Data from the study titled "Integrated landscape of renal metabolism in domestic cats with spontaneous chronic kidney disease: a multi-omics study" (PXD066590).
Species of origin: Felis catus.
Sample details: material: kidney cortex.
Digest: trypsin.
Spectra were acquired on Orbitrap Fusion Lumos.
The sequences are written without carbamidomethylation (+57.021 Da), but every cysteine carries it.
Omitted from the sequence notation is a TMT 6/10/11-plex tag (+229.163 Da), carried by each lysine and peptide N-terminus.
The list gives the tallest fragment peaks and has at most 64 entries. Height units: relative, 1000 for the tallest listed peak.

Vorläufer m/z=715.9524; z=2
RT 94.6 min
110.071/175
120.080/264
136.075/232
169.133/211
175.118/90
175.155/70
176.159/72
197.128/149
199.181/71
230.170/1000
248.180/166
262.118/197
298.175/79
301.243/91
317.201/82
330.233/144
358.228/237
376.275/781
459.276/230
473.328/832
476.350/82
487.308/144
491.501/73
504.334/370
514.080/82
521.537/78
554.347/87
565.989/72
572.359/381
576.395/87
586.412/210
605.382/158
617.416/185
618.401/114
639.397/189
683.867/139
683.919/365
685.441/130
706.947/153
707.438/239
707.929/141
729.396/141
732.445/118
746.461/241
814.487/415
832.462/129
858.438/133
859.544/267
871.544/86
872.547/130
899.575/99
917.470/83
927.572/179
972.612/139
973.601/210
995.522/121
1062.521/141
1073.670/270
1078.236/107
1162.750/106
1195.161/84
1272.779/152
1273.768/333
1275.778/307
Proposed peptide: QTLLEIQK
Probability: 99%
Molecular formula: C59[13C]8H117N13[15N]2O18; Calculated monoisotopic mass: 1429.8910 Da; Matched intensity: 44%; Backbone bonds with an ion: 7 of 7; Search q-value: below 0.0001; Source protein: Chloride channel CLIC-like protein 1 (CLCC1, A0ABI7ZH99); Residues: 132-139; Taxon: Felis catus
Identified fragments:
y1: 376.275
y2: 504.334
y3: 617.416
y4: 746.461
y5: 859.544
y7: 1073.670
b1: 358.228
b2: 459.276
b3: 572.359
b4: 685.441
b5: 814.487
b6: 927.572
y2-NH3: 487.308
b3-H2O: 554.347
a1: 330.233
a6: 899.575
prec-H2O^2+: 706.947
prec-NH3^2+: 707.438
intact tag: 230.170